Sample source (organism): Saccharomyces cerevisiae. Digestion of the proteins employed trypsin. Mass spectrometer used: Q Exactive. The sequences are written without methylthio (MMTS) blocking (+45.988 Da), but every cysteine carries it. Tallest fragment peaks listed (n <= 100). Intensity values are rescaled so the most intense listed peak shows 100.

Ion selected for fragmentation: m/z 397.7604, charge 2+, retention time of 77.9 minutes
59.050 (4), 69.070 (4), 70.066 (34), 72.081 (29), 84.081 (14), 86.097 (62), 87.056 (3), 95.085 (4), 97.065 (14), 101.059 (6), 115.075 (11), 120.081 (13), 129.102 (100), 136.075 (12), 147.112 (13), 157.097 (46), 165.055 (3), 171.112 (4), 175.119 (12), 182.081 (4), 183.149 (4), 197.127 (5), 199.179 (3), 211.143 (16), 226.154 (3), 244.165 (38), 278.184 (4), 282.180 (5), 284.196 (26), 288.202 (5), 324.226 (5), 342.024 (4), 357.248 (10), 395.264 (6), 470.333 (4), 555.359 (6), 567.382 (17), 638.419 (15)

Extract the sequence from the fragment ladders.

The precursor ion (m/z 397.7604, charge 2+) has a neutral mass of 793.506 Da.

y series, read from the C-terminus, beginning at water plus a proton (19.018):
y1 147.112: +128.094 = K
y2 244.165: +97.053 = P
y3 357.248: +113.083 = L/I
y4 470.333: +113.085 = L/I
y5 567.382: +97.049 = P
y6 638.419: +71.037 = A
From the last y ion to the whole peptide (MH+): 156.09 = a gap (could be R, or G + V, in either order)

Together the steps give (156.09 Da)APLLPK, with each open stretch written as its mass. L stands for leucine or isoleucine, which have the same mass.

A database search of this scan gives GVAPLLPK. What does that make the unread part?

GV weighs 156.090, for the gap of 156.09.
The whole peptide comes to 793.506 Da, against 793.506 measured.

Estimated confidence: near certain
Ions assigned: 147.112: y1, 244.165: y2, 357.248: y3, 470.333: y4, 567.382: y5, 284.196: y5(2+), 638.419: y6, 157.097: b2, 226.154: y2-H2O, 129.102: a2, 171.112: int. VA, 183.149: int. PL-CO, 211.143: int. PL, 282.180: int. APL, 324.226: int. PLL, 395.264: int. APLL, 70.066: imm(P), 72.081: imm(V), 84.081: imm(K-NH3), 86.097: imm(L/I)